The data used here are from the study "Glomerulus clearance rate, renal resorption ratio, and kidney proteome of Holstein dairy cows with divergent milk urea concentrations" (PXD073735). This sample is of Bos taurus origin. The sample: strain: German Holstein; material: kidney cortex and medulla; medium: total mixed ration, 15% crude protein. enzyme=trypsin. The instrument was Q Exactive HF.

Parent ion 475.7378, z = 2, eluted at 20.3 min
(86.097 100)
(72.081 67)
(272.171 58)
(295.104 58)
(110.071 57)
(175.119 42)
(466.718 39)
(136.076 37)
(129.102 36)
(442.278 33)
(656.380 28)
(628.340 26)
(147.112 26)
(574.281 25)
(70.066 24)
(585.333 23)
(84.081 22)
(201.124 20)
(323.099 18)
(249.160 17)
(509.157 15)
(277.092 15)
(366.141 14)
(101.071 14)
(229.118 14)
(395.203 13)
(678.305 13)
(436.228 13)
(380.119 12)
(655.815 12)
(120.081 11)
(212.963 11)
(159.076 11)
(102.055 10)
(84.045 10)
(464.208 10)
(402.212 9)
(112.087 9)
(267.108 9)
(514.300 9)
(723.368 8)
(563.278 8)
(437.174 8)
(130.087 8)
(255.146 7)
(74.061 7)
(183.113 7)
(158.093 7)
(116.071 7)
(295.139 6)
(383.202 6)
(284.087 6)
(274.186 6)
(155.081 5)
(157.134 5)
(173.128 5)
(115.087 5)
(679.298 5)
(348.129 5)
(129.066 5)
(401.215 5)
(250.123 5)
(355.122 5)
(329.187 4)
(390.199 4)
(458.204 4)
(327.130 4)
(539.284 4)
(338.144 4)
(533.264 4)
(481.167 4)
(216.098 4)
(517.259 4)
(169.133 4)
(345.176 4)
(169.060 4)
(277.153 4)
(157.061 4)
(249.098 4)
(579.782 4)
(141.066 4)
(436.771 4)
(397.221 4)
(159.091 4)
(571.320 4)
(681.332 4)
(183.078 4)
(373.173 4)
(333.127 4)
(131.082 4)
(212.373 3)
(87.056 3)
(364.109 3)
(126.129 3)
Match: (+27.99)-EHAALEPR
Match probability: 70%
Alternatives: none
Labelled peaks: y1 175.119; y2 272.171; y3 401.215; y4 514.300; y5 585.333; y6 656.380; y7 2+ 397.221; b2 295.104; b3 366.141; b4 437.174; b6 679.298; y1-NH3 158.093; y2-NH3 255.146; y3-H2O 383.202; b2-H2O 277.092; b3-H2O 348.129; a2 267.108; a3 338.144; Imm-P 70.066; Imm-E-H2O 84.045; Imm-L/I 86.097; Imm-E 102.055; Imm-H 110.071; Imm-R-NH3 112.087